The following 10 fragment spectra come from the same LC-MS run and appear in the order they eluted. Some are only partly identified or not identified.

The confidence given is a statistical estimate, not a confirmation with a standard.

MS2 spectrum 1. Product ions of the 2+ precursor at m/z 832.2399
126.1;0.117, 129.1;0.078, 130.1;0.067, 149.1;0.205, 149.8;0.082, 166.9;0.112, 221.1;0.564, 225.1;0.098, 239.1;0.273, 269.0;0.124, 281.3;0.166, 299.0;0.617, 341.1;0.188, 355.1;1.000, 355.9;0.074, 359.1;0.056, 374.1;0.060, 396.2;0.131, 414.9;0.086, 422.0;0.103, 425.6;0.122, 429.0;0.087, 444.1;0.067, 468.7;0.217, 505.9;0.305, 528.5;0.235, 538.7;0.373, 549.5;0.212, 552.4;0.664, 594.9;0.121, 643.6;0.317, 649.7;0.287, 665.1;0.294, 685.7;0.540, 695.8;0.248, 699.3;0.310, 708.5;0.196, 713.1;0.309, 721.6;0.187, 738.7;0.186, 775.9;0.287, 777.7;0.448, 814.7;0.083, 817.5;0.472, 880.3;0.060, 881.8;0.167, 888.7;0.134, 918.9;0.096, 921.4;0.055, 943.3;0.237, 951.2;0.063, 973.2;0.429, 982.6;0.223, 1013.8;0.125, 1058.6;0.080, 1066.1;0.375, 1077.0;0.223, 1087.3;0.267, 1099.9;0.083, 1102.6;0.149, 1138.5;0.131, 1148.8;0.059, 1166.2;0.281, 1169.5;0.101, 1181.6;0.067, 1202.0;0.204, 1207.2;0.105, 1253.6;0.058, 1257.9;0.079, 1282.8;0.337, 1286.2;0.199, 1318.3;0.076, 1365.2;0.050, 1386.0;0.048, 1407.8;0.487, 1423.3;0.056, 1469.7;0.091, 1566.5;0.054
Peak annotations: nothing assigned
Putative IDs: unidentified
Neutral mass: 1662.465 Da

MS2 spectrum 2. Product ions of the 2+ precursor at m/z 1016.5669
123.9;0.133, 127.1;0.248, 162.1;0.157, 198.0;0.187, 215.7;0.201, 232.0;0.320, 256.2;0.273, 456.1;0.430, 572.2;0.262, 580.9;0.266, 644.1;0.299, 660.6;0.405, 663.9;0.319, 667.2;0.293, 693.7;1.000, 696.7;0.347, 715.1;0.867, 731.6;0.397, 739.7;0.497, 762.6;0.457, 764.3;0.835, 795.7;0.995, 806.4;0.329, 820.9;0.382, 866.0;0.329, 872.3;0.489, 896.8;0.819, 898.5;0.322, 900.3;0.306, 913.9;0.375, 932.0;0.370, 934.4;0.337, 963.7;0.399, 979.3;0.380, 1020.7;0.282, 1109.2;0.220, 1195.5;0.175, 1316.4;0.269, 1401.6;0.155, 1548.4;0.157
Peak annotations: nothing assigned
Putative IDs: no confident match
Neutral mass: 2031.119 Da

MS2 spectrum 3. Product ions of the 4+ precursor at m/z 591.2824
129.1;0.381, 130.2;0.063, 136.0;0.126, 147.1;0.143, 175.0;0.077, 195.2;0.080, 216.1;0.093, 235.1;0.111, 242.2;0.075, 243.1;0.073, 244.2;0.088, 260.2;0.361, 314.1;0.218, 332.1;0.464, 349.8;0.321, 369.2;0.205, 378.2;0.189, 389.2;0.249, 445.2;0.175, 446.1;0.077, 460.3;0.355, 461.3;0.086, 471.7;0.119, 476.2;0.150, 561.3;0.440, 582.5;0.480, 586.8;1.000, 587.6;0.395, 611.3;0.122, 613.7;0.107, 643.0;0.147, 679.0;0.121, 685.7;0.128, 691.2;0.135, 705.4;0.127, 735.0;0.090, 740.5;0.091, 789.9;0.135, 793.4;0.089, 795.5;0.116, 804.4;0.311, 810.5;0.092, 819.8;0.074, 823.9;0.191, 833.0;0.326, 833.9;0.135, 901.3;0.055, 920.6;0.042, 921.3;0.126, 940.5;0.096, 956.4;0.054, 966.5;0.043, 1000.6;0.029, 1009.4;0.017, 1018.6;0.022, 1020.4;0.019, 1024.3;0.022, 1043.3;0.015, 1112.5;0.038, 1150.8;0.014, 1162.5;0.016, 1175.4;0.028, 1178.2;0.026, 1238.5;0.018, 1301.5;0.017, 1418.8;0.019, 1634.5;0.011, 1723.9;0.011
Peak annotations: y(1)-H2O at 129.1, imm. Y at 136.0, y(1) at 147.1, y(3) 2+ at 195.2, b(3) 2+ at 242.2, y(2)-NH3 at 244.2, y(3) at 389.2, y(4) at 460.3, y(4) M+1 at 461.3, y(9) 2+ at 476.2, y(15) 3+ at 561.3, b(10) 2+ at 643.0, b(6)-NH3 or b(13) 2+ at 793.4, b(6) at 810.5, y(17) 2+ at 940.5, y(18) 2+ at 1018.6, b(8) at 1024.3
Putative IDs:
1) YYRPTEVDFLQGDCSQAKNK - 0.90
Modifications: none | Theoretical neutral mass: 2361.1059 Da | Bonds covered: 10 of 19 | Neutral mass: 2361.100 Da | Residues the ladder does not order: P4-T5, V7-D8, F9-L10, G12-Q16, K18-N19

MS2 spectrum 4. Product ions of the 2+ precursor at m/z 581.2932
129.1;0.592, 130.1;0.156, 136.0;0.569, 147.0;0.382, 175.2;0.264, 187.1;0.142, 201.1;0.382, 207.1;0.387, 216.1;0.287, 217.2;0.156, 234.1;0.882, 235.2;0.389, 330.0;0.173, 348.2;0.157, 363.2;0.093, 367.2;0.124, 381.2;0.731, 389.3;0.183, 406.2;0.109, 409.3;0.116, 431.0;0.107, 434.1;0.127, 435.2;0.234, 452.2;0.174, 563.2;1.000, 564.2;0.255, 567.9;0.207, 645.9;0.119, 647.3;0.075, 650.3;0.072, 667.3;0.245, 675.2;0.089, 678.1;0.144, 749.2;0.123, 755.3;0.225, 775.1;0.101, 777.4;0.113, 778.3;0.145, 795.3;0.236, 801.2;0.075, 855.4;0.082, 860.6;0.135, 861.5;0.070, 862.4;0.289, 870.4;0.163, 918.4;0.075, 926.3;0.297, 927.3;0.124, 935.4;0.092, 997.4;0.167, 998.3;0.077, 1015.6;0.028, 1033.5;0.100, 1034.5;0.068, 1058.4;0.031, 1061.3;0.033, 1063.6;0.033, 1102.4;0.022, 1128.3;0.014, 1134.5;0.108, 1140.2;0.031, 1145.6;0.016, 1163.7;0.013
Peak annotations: nothing assigned
Putative IDs: no peptide assigned
Neutral mass: 1160.572 Da

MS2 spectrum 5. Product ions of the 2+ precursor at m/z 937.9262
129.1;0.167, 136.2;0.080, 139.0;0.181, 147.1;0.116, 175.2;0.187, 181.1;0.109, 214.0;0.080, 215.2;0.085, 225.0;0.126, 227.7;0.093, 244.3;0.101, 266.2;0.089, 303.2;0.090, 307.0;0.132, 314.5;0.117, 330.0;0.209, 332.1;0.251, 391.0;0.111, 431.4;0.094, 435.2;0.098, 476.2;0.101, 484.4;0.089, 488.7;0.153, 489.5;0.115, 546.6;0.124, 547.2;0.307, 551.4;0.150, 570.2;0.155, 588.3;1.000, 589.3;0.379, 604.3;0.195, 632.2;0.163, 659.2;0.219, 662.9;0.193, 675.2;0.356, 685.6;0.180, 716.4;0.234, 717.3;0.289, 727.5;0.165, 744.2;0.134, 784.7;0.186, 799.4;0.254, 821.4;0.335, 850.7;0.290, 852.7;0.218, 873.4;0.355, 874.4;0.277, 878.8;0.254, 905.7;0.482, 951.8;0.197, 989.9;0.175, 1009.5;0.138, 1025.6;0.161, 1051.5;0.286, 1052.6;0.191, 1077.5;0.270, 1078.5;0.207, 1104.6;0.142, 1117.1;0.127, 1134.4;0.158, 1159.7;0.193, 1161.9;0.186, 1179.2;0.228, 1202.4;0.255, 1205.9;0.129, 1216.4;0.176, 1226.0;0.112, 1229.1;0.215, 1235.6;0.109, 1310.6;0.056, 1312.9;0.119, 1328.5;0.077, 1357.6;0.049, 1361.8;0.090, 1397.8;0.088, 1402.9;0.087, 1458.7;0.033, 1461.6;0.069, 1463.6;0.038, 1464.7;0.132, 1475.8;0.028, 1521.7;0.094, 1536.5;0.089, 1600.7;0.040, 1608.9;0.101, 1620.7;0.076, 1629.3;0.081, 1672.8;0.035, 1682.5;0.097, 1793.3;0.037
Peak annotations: nothing assigned
Putative IDs: none found
Neutral mass: 1873.838 Da

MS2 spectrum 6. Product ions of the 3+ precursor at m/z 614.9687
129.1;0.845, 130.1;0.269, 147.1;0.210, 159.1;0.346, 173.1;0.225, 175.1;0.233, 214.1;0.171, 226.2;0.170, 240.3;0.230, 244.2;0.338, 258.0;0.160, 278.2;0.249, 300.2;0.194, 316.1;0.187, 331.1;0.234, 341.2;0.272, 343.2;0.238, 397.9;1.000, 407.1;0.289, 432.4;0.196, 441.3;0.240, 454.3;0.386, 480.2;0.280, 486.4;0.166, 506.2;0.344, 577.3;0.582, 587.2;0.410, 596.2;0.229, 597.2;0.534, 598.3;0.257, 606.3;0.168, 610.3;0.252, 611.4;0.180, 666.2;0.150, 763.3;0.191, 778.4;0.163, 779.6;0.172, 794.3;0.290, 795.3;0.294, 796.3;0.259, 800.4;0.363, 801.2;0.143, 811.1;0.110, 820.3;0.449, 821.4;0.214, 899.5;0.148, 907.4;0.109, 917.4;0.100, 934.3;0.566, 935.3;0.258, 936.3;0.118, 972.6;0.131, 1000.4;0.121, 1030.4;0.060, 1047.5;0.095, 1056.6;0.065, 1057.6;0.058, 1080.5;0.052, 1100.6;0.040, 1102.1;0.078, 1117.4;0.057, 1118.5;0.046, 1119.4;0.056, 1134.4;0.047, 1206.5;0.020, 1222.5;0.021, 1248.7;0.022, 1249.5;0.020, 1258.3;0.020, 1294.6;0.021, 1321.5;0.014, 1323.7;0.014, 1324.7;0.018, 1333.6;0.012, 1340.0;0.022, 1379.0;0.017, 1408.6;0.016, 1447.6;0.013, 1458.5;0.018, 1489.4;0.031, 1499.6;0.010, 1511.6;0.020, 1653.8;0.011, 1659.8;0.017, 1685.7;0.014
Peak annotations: imm. W at 159.1, y(1) at 175.1, y(2) at 278.2, y(3) at 407.1, y(4) at 506.2, y(5) at 577.3, b(5) at 610.3, y(6) at 763.3, b(7)-H2O at 778.4, y(7) at 820.3, y(7) M+1 at 821.4, y(8)-NH3 at 917.4, y(8) at 934.3, y(8) M+1 at 935.3, y(9)-NH3 at 1030.4, y(9) at 1047.5, b(10) at 1080.5, y(10) at 1134.4, b(11)-H2O at 1248.7
Putative IDs:
1) HKQTDVSINGWAVECR - 0.98
Modifications: none | Theoretical neutral mass: 1841.8843 Da | Bonds covered: 11 of 15 | Neutral mass: 1841.884 Da | Residues the ladder does not order: H1-D5

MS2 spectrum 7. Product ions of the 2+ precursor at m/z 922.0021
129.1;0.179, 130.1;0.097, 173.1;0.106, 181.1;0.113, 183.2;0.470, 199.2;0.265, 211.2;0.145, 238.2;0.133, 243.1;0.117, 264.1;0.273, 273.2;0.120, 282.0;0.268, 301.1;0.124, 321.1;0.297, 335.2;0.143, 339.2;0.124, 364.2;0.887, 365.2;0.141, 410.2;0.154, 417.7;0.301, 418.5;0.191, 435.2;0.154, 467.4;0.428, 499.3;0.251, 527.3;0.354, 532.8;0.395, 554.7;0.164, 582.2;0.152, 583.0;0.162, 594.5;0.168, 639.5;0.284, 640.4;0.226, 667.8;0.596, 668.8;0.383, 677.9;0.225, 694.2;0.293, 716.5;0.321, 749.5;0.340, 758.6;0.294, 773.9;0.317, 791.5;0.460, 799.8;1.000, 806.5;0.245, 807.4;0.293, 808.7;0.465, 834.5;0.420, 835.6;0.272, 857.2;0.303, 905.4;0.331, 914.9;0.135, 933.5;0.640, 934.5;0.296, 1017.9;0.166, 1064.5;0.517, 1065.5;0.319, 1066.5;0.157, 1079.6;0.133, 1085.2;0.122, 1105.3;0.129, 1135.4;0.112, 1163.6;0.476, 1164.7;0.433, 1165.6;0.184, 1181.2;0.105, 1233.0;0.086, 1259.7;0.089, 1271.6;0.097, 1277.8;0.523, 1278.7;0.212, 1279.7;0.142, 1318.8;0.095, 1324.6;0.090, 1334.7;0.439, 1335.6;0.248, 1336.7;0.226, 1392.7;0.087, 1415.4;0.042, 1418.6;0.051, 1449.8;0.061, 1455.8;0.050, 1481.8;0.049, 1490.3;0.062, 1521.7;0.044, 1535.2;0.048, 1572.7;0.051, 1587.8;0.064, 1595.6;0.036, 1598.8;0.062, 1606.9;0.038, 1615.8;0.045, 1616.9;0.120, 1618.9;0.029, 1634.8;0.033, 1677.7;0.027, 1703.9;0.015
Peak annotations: nothing assigned
Putative IDs: unknown
Neutral mass: 1841.990 Da

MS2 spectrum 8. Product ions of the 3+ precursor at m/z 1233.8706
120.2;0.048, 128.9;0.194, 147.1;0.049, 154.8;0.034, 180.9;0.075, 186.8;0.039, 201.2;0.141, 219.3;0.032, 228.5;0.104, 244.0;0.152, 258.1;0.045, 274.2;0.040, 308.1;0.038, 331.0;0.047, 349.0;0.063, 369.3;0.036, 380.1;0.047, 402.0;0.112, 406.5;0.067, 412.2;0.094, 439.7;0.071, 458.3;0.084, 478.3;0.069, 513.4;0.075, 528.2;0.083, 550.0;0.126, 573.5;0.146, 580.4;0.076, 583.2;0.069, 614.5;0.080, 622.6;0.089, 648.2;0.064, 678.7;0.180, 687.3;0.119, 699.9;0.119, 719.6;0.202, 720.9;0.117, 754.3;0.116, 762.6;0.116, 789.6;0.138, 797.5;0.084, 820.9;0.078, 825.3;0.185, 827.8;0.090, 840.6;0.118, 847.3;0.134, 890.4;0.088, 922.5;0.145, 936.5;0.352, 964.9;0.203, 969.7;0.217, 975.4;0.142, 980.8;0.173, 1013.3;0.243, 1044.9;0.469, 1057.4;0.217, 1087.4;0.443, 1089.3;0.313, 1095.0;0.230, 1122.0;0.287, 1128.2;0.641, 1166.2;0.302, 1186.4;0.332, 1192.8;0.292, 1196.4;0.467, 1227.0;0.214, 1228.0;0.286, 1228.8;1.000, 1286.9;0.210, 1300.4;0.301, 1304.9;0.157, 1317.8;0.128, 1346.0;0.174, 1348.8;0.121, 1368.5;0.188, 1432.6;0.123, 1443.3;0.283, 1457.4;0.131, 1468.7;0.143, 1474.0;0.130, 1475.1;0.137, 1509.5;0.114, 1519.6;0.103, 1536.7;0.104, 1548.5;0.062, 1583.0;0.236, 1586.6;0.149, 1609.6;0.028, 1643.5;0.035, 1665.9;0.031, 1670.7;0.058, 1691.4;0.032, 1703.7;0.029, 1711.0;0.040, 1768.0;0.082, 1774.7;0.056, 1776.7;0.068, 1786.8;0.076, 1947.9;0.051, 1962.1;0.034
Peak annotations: nothing assigned
Putative IDs: not identified
Neutral mass: 3698.590 Da

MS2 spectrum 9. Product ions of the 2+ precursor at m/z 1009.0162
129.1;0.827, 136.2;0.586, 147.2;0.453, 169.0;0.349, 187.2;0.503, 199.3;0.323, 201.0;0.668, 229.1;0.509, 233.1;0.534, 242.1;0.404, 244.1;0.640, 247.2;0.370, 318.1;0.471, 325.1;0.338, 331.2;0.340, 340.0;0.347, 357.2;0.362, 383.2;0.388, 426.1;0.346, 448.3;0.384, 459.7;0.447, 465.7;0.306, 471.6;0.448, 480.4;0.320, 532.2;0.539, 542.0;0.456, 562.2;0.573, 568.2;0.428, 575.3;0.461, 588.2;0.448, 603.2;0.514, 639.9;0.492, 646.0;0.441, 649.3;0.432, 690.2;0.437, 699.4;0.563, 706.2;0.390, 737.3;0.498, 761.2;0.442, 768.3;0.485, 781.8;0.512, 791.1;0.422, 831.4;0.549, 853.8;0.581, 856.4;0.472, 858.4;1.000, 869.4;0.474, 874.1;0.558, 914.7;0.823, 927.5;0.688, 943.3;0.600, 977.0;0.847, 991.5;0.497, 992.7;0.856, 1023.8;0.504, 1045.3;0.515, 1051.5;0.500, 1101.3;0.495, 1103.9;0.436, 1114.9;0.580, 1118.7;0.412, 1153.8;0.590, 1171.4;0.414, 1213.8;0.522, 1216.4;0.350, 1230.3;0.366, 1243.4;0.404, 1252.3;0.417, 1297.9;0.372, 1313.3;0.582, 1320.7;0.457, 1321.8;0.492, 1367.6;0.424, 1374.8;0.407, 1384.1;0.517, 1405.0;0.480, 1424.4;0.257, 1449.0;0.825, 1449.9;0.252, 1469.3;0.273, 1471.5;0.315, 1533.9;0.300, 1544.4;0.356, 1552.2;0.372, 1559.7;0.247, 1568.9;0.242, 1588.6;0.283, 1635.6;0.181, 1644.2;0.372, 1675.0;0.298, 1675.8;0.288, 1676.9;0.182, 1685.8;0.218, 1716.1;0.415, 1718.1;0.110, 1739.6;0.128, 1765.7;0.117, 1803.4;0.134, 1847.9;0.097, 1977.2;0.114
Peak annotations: nothing assigned
Putative IDs: unidentified
Neutral mass: 2016.018 Da

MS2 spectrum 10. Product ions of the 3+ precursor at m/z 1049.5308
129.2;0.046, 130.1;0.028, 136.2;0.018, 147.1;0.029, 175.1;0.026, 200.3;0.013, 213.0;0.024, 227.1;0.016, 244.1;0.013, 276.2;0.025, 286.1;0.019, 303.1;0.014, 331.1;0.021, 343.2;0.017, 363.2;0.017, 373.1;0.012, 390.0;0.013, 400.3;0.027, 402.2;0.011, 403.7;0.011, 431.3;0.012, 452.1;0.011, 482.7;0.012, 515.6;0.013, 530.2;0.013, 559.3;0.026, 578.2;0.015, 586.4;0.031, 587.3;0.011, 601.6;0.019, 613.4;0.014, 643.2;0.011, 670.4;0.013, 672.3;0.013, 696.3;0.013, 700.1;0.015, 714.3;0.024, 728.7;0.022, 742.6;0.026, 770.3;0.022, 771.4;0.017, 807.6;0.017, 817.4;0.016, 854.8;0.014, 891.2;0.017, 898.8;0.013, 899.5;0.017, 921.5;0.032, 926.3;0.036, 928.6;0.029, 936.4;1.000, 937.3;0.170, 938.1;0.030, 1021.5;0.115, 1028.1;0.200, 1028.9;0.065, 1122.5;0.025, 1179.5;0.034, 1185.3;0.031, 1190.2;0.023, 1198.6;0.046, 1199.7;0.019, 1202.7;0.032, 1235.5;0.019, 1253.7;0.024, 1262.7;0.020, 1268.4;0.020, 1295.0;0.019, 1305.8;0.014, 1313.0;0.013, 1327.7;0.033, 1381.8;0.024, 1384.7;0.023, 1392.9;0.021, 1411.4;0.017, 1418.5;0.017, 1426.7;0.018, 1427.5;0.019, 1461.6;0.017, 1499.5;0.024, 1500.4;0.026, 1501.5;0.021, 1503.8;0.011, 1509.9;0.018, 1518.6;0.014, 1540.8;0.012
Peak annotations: nothing assigned
Putative IDs: not identified
Neutral mass: 3145.571 Da

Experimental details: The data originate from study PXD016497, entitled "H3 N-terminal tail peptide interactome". This one is from Xenopus laevis. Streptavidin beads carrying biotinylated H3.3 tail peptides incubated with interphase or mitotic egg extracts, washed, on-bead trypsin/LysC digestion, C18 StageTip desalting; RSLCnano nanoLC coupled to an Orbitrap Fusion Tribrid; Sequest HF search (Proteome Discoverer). Sample details: material: egg extract; extract: biotinylated H3.3 N-terminal tail peptide pull-down, streptavidin beads. The sample was digested using trypsin. The fragmentation method was HCD. Fragments were measured at unit resolution, so match them within 0.5 m/z.